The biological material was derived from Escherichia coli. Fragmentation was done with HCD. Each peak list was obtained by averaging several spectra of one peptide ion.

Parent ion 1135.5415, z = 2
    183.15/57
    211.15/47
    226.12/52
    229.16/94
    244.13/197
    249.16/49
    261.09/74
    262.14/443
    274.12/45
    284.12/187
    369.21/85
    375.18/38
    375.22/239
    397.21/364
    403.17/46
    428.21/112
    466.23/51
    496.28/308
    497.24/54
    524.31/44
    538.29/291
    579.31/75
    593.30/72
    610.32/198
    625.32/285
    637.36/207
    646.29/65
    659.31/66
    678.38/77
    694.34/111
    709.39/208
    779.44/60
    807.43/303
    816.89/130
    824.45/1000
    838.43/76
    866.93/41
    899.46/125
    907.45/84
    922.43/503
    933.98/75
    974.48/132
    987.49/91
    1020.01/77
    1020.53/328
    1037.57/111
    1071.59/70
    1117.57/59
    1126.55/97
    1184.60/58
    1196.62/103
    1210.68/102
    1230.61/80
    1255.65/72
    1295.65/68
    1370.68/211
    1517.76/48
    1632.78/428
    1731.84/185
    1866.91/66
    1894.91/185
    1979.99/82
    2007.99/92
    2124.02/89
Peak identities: 262.14 = y2+ | 274.12 = b3+ | 403.17 = b4+ | 646.29 = b7+ | 974.48 = b10+ | 1184.60 = b12+ | 1255.65 = b13+ | 1370.68 = b14+ | 1517.76 = b15+ | 1632.78 = b16+ | 816.89 = b16++ | 1731.84 = b17+ | 1894.91 = b18+ | 244.13 = y2-H2O+ | 375.18 = a4+ | 1866.91 = a18+ | 1126.55 = p-H2O++ | 397.21 = int PIAD | 659.31 = int PIADFD
Peptide candidates:
1. AAMESGVATRPIADFDVYNDK (0.99)
Mods: none
Monoisotopic mass: 2269.0685 Da
Bonds covered: 12 of 20
Order not shown by the fragments: A1-M3, S5-V7, A8-R10, P11-I12, D20-K21